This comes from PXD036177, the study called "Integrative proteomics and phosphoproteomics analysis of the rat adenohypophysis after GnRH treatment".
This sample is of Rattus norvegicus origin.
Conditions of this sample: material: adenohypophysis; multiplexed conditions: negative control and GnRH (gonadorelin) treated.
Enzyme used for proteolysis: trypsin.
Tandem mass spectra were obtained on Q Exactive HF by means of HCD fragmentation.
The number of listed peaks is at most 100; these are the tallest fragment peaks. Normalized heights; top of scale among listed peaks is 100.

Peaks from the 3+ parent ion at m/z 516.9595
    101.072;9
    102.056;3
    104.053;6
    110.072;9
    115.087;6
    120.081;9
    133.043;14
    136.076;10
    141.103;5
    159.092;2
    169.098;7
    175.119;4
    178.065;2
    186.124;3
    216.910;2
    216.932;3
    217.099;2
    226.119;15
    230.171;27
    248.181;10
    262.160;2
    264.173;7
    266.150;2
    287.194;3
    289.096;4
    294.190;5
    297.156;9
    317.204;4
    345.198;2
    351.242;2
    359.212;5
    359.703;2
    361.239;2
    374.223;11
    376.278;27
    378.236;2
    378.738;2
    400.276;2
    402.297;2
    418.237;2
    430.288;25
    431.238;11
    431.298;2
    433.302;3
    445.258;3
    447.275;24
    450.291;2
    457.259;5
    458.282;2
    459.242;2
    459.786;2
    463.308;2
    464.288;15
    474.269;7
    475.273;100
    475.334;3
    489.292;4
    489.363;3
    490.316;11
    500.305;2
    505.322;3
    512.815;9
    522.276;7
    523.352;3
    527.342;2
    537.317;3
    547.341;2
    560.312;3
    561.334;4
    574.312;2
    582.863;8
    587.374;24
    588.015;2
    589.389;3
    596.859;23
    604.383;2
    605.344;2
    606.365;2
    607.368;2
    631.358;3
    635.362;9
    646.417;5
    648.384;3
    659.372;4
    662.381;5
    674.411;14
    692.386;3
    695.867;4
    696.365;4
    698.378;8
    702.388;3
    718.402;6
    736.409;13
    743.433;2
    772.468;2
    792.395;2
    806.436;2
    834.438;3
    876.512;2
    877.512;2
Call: [+229.1629]-SLPFC[+57.0215]QPNK[+229.1629] (firm)
Modified residues: a TMT 6/10/11-plex tag on the N-terminus, carbamidomethylation on C5 and a TMT 6/10/11-plex tag on K9 | Calculated monoisotopic mass: 1547.8536 Da | Intensity explained: 27% | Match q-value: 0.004 | Protein's organism: Rattus norvegicus | Precursor neutral mass: 1547.857 Da | Specificity: one end was not made by the enzyme | Order taken from the database: none
What each peak is: imm. Q (101.07), imm. F (120.08), imm. C(cam) (133.04), tag ion (230.17), y3^2 (294.19), b1 (317.20), y1 (376.28), a2 (402.30), b2 (430.29), y2 (490.32), b3 (527.34), y3 (587.37), a4 (646.42), b4 (674.41), b5 (834.44)